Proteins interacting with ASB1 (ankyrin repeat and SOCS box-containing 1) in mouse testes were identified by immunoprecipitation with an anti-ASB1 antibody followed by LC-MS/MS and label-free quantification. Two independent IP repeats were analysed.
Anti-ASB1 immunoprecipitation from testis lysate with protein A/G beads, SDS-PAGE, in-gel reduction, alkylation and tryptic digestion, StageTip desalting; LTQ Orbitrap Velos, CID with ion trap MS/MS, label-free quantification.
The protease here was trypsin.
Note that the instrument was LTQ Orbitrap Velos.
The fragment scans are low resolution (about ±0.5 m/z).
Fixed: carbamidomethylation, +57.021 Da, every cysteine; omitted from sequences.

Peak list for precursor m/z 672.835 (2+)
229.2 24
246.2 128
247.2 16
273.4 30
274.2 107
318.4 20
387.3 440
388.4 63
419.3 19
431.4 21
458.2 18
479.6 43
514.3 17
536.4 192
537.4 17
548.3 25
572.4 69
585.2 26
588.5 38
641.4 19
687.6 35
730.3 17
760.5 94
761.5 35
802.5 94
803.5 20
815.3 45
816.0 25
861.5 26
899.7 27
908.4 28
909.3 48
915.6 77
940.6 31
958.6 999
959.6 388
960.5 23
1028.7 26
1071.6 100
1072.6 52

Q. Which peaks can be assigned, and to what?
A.
- y8, 958.6
- b3, 387.3
- y8 isotope, 959.6
- y9++, 536.4
- a2, 246.2
- b2, 274.2
- y9, 1071.6
- y6, 760.5
- b3 isotope, 388.4
- y9 isotope, 1072.6
- y6 isotope, 761.5
- y8-H2O, 940.6
- b8-H2O, 908.4
- b5, 585.2
- y7, 861.5
- y4, 548.3
- y7++, 431.4
- y3, 419.3

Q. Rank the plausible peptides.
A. CLLPTPDEFPR
Confidence in the match: 0.99

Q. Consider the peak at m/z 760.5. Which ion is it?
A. That peak, m/z 760.5, is y6: the last 6 residues (PDEFPR), charge 1+.

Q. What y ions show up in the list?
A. y3, y4, y6, y7, y8 and y9.